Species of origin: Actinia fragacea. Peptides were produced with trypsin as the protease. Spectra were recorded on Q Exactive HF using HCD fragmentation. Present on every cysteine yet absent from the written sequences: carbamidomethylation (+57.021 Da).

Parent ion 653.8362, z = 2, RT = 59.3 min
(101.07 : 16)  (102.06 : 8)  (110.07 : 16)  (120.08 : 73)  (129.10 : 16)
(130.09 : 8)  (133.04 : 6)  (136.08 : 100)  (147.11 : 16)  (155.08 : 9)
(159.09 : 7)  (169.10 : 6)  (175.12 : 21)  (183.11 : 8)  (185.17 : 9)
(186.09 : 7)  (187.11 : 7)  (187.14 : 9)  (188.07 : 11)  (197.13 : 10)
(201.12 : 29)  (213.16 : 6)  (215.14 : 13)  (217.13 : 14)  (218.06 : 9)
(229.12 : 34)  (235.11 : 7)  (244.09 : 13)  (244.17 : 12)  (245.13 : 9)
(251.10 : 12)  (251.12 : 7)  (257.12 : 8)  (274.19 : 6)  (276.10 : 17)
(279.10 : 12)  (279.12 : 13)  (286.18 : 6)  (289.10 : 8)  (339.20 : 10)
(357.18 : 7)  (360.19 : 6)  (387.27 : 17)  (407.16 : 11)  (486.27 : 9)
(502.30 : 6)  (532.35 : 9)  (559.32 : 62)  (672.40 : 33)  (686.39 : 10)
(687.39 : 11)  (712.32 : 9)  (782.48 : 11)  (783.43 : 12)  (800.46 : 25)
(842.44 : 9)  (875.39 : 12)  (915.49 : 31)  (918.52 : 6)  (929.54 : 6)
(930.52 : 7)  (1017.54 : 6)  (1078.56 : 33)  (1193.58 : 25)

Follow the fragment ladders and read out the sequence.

A neutral mass of 1305.658 Da follows from the precursor at m/z 653.8362 with charge 2+.

y series, C-terminal residue first, counted from water plus a proton (19.018):
y1 175.12: +156.10 = R
y3 387.27: +212.15 = tentatively L/I + V, order unknown
y4 502.30: +115.03 = D
y5 559.32: +57.02 = G
y6 672.40: +113.08 = L/I
y7 800.46: +128.06 = Q
y8 915.49: +115.03 = D
y9 1078.56: +163.07 = Y
y10 1193.58: +115.02 = D
Gap between the last y ion and the whole peptide (MH+): 113.09 = L/I

Putting the steps together: LDYDQLGD(212.15 Da)R. This is not a full sequence. I and L are not distinguished.

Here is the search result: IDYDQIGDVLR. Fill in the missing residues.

The gap of 212.15 is VL, calculated 212.152.
The whole peptide comes to 1305.656 Da, against 1305.658 measured.

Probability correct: 99%
Peak assignments:
m/z 101.07: imm. Q
m/z 136.08: imm. Y
m/z 175.12: y1
m/z 185.17: int VL-CO
m/z 201.12: a2
m/z 213.16: int VL
m/z 229.12: b2
m/z 244.09: int DQ
m/z 251.10: int DY-CO
m/z 279.10: int DY
m/z 357.18: int DQI
m/z 387.27: y3
m/z 407.16: int YDQ
m/z 502.30: y4
m/z 559.32: y5
m/z 672.40: y6
m/z 783.43: y7-NH3
m/z 800.46: y7
m/z 915.49: y8
m/z 1078.56: y9
m/z 1193.58: y10